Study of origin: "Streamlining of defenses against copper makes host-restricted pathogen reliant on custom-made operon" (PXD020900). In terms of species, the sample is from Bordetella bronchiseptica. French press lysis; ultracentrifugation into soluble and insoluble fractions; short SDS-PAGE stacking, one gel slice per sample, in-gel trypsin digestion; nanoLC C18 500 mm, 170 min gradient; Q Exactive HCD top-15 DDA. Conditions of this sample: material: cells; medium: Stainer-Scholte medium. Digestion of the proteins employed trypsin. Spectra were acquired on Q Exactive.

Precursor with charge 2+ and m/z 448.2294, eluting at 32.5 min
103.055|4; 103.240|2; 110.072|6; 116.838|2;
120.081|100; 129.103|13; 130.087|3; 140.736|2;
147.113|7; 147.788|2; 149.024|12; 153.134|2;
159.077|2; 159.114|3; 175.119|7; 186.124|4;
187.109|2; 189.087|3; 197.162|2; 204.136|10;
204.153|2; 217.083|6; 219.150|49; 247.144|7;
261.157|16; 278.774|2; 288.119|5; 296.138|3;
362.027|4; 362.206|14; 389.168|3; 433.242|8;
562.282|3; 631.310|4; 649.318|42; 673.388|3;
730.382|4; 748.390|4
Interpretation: FVSEATGGK
Conf.: almost certain, 99%
Modifications: none; Chemical formula: C39H62N10O14; Error: -0.5 ppm; Explained intensity: 84%; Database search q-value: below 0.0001; Protein match: ABC transporter, substrate-binding protein, family 7 (L490_4178, A0ABR4RIB3); Organism: Bordetella bronchiseptica; Neutral mass: 894.444 Da
Fragment ions: Imm-F = 120.081 | y1-H2O = 129.103 | y1-NH3 = 130.087 | y1 = 147.113 | internal-TG = 159.077 | y2-H2O = 186.124 | y2-NH3 = 187.109 | internal-SE-CO = 189.087 | y2 = 204.136 | internal-SE = 217.083 | a2 = 219.150 | b2 = 247.144 | y3 = 261.157 | internal-SEA = 288.119 | y4 = 362.206 | internal-SEAT = 389.168 | y5 = 433.242 | y6 = 562.282 | y7-H2O = 631.310 | y7 = 649.318 | y8-H2O = 730.382 | y8 = 748.390